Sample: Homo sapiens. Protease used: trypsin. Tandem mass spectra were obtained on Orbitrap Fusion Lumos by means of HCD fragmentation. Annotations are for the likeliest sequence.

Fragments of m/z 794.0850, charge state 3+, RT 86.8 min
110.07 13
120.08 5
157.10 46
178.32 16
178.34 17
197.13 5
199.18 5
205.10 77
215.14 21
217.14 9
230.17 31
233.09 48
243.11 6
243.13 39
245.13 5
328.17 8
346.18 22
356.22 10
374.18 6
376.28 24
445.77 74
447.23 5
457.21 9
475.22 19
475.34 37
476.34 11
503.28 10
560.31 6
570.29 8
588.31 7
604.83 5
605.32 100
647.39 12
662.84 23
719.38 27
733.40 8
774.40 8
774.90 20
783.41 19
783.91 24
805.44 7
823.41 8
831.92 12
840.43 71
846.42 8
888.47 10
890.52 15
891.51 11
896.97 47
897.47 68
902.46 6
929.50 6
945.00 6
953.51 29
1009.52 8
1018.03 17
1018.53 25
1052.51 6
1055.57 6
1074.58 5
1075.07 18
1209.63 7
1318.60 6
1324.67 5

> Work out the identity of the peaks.
376.28 -> y1 | 475.34 -> y2 | 647.39 -> y4 | 890.52 -> y6 | 445.77 -> y6^2 | 503.28 -> y7^2 | 605.32 -> y9^2 | 1324.67 -> y10 | 662.84 -> y10^2 | 719.38 -> y11^2 | 783.41 -> y12^2 | 840.43 -> y13^2 | 896.97 -> y14^2 | 953.51 -> y15^2 | 1018.03 -> y16^2 | 1074.58 -> y17^2 | 233.09 -> b2 | 346.18 -> b3 | 475.22 -> b4 | 588.31 -> b5 | 774.40 -> y12-H2O^2 | 774.90 -> y12-NH3^2 | 831.92 -> y13-NH3^2 | 888.47 -> y14-NH3^2 | 945.00 -> y15-NH3^2 | 1009.52 -> y16-NH3^2 | 328.17 -> b3-H2O | 457.21 -> b4-H2O | 570.29 -> b5-H2O | 205.10 -> a2 | 447.23 -> a4 | 560.31 -> a5 | 215.14 -> int(LE-CO) | 217.14 -> int(ML-CO) | 243.11 -> int(NQ) | 243.13 -> int(LE) | 245.13 -> int(ML) | 356.22 -> int(LEL) | 374.18 -> int(MLE) | 120.08 -> Imm-F | 230.17 -> tag ion | 783.91 -> y12^2 isotope | 897.47 -> y14^2 isotope | 1018.53 -> y16^2 isotope

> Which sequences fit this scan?
TMLELLNQLDGFDSRGDVK[TMT6plex]
P(correct): 0.99

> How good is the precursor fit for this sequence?
Compared with the calculated m/z (794.0842), the error amounts to +1.0 ppm.

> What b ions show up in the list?
b2, b3, b4 and b5.

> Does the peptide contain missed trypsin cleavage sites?
1, C-terminal to R15.